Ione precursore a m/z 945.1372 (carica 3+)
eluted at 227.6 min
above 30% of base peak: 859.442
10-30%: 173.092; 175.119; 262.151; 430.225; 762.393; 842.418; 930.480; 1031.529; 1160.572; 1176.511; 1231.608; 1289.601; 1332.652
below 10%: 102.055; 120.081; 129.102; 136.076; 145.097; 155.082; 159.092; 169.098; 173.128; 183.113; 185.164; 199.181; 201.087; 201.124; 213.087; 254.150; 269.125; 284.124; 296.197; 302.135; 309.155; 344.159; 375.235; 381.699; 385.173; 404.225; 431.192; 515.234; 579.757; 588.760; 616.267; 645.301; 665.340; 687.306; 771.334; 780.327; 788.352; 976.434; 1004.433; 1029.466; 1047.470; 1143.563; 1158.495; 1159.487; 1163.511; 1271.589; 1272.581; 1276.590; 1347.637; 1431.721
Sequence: ATNGSGQATSTAELLVTAETAPPNFTQR - high
PTMs: none; Theoretical neutral mass: 2832.3890 Da; Precursor error: +0.3 ppm; Cleavages seen: 21 of 27; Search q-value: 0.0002; Observed mass: 2832.390 Da; Order not shown by the fragments: A1-T2, N3-G4, G6-Q7, S10-T11, N24-F25, T26-Q27
Peaks accounted for: 102.055 = immonium E | 120.081 = immonium F | 145.097 = a(2) | 155.082 = b(2)-H2O | 169.098 = AP internal | 173.092 = b(2) | 173.128 = VT-CO internal | 175.119 = y(1) | 183.113 = VT-H2O internal | 201.087 = AE internal | 201.124 = VT internal | 269.125 = b(3)-H2O | 284.124 = TAE-H2O internal | 302.135 = TAE internal | 309.155 = PPN internal | 344.159 = b(4) | 381.699 = y(6)++ | 404.225 = y(3) | 430.225 = y(7)++ | 431.192 = b(5) | 616.267 = b(7) | 665.340 = y(5) | 687.306 = b(8) | 762.393 = y(6) | 771.334 = b(9)-NH3 | 788.352 = b(9) | 842.418 = y(7)-NH3 | 859.442 = y(7) | 930.480 = y(8) | 976.434 = b(11) | 1029.466 = b(12)-H2O | 1031.529 = y(9) | 1047.470 = b(12) | 1158.495 = b(13)-H2O | 1159.487 = b(13)-NH3 | 1160.572 = y(10) | 1176.511 = b(13) | 1231.608 = y(11) | 1271.589 = b(14)-H2O | 1272.581 = b(14)-NH3 | 1289.601 = b(14) | 1332.652 = y(12) | 1431.721 = y(13)

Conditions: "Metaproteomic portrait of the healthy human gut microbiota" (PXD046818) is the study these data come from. Sample details: organism: human gut metagenome; material: feces; clinical group: healthy. Protease: trypsin. Instrument used: orbitrap. Fragmentation used: HCD.